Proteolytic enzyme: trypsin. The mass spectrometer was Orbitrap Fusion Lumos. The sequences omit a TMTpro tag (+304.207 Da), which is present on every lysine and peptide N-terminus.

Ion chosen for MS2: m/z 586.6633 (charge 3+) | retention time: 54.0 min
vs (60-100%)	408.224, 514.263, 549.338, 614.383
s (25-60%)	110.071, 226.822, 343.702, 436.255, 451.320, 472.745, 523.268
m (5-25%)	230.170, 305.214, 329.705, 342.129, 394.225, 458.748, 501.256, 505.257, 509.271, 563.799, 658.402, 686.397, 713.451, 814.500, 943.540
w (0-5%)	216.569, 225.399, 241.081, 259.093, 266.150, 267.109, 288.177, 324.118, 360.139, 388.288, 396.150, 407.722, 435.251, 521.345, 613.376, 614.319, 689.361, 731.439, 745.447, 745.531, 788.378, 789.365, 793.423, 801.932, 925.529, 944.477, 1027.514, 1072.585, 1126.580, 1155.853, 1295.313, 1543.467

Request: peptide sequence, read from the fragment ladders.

The neutral mass calculated from the precursor m/z 586.6633 and charge 3+ is 1756.968 Da.

y series, C-terminal end first, starting from the mass of water plus a proton (19.018):
y1 451.320: +432.302 = K(+304.21)
y2 614.383: +163.063 = Y
y3 713.451: +99.068 = V
y4 814.500: +101.049 = T
y5 943.540: +129.040 = E
y6 1072.585: +129.045 = E
How far from the last y ion to MH+? 685.39 = a stretch that the mass alone does not identify

The b ladder begins at 1.007 (a proton) and is read from the N-terminus:
b1 436.255: +435.248 = M with the terminal +304.21
b2 549.338: +113.083 = L/I
b3 686.397: +137.059 = H
b5 944.477: +258.080 = a gap consistent with E + E

The sequence assigned to this spectrum is MLHEETVYK, and its computed mass is 1756.968 Da. Caveat: nothing in these steps tells L from I.

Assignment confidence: high, 99%
Identified fragments:
110.071,Imm-H
241.081,int(EE-H2O)
259.093,int(EE)
267.109,int(HE)
305.214,cleaved tag
342.129,int(EET-H2O)
343.702,b3++
360.139,int(EET)
396.150,int(HEE)
408.224,b4++
436.255,b1
451.320,y1
472.745,b5++
514.263,b6-H2O++
521.345,a2
523.268,b6++
549.338,b2
563.799,b7-H2O++
614.383,y2
658.402,a3
686.397,b3
713.451,y3
814.500,y4
925.529,y5-H2O
943.540,y5
944.477,b5
1027.514,b6-H2O
1072.585,y6
1126.580,b7-H2O